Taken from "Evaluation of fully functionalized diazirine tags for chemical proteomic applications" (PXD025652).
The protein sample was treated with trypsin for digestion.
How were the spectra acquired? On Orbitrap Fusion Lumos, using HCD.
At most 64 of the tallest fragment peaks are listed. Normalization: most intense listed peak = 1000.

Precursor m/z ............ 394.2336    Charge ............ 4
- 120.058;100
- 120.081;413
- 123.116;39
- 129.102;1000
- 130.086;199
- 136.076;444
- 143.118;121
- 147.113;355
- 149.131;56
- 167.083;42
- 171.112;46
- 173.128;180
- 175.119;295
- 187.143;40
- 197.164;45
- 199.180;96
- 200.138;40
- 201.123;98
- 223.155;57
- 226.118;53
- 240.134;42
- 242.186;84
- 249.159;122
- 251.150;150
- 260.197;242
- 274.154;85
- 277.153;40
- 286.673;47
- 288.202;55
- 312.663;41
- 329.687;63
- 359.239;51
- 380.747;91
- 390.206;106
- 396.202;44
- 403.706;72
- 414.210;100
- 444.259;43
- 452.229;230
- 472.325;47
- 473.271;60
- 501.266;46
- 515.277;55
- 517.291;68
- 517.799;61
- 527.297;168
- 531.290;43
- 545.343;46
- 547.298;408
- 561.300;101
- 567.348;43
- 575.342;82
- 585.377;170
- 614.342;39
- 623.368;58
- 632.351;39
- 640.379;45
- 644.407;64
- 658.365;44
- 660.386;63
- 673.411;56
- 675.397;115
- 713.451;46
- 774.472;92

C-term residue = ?
Lysine, written K.

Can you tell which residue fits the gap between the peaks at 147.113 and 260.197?
Taking the difference yields 113.084, in agreement with leucine or isoleucine (L/I), residue mass 113.084.

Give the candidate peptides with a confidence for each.
VTKDGVTVAKSIDLK 0.99

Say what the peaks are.
129.102	y(1)-H2O+
130.086	y(1)-NH3+
147.113	y(1)+
173.128	a(2)+
201.123	b(2)+
242.186	y(2)-H2O+
260.197	y(2)+
473.271	a(5)+
501.266	b(5)+
575.342	y(5)+
774.472	y(7)+